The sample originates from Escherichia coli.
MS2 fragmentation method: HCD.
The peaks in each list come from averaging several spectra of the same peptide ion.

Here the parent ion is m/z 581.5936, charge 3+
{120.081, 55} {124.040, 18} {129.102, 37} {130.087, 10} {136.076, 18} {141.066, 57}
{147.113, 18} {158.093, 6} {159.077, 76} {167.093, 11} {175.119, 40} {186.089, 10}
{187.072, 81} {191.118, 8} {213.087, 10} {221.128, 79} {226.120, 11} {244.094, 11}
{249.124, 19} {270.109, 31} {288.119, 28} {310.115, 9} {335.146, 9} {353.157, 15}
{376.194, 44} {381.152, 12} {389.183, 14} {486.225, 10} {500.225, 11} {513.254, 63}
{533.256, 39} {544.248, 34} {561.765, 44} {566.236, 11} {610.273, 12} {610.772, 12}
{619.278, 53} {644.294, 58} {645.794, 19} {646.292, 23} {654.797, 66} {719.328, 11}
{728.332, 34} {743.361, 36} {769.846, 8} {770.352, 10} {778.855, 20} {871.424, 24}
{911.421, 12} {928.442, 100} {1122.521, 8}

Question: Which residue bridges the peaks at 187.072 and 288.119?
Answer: The residue mass of threonine (T) is 101.048, which matches the gap of 101.047.

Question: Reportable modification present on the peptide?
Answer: No, none.

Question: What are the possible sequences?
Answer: GETFADGHGQVMHSNR
ID confidence: 0.99

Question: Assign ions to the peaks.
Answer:
  120.08 Imm-F
  158.09 y1-NH3
  159.08 a2
  175.12 y1
  186.09 internal GQ
  187.07 b2
  221.13 internal TF-CO
  244.09 internal ADG
  249.12 internal TF
  270.11 b3-H2O
  288.12 b3
  310.12 internal DGH
  376.19 y3
  381.15 internal ADGH
  513.25 y4
  533.26 y9^2+
  561.77 y10^2+
  610.27 y11-H2O^2+
  610.77 y11-H2O^2+ isotope
  619.28 y11^2+
  644.29 y5
  645.79 y12-H2O^2+
  646.29 y12-H2O^2+ isotope
  654.80 y12^2+
  719.33 y13-H2O^2+
  728.33 y13^2+
  743.36 y6
  769.85 y14-H2O^2+
  770.35 y14-H2O^2+ isotope
  778.86 y14^2+
  871.42 y7
  911.42 y8-NH3
  928.44 y8
  1122.52 y10

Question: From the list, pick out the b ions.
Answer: b2 and b3.

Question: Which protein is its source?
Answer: Respiratory nitrate reductase 2 alpha chain (narZ, P19319), residues 15 to 30.